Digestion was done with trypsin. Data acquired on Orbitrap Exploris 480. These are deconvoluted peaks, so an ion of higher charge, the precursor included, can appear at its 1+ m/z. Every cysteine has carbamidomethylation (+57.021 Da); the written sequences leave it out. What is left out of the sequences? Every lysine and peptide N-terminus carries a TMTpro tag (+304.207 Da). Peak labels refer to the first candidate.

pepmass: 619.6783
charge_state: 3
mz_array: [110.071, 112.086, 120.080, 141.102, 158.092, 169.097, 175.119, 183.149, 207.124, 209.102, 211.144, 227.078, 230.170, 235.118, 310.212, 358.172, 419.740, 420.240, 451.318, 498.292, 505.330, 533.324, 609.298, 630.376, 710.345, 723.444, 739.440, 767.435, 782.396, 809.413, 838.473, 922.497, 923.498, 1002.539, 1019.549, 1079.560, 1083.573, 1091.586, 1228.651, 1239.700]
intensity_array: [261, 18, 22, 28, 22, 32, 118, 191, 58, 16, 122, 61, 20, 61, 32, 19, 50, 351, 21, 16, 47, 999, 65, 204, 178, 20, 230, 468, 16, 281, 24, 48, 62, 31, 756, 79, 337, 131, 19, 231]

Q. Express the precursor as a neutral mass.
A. 1856.013 Da = 3 × (m/z − 1.00728).

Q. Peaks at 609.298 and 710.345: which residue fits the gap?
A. A residue mass of 101.048, that of threonine (T), matches the observed gap of 101.047.

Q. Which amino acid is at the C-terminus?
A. Arginine (R).

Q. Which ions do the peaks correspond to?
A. 175.119 = y1; 609.298 = y5; 710.345 = y6; 809.413 = y7; 922.497 = y8; 1019.549 = y9; 420.240 = b1; 533.324 = b2; 630.376 = b3; 767.435 = b4; 838.473 = b5; 419.740 = b5 2+; 158.092 = y1-NH3; 358.172 = y3-NH3; 505.330 = a2; 739.440 = a4; 141.102 = internal AP-CO; 169.097 = internal AP; 183.149 = internal IP-CO; 207.124 = internal PH-CO; 209.102 = internal HA; 211.144 = internal IP; 235.118 = internal PH; 310.212 = internal PIV; 498.292 = internal PIVTS; 110.071 = imm. H; 112.086 = imm. R-NH3; 120.080 = imm. F

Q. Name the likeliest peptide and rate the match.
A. DIPHAPIVTSFAER (0.99)

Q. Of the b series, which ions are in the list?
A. b1, b2, b3, b4 and b5.

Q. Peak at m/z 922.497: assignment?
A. Identity of m/z 922.497: y8 - the last 8 residues (IVTSFAER), charge 1+.

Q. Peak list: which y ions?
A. y1, y5, y6, y7, y8 and y9.

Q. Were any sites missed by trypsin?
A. It has none.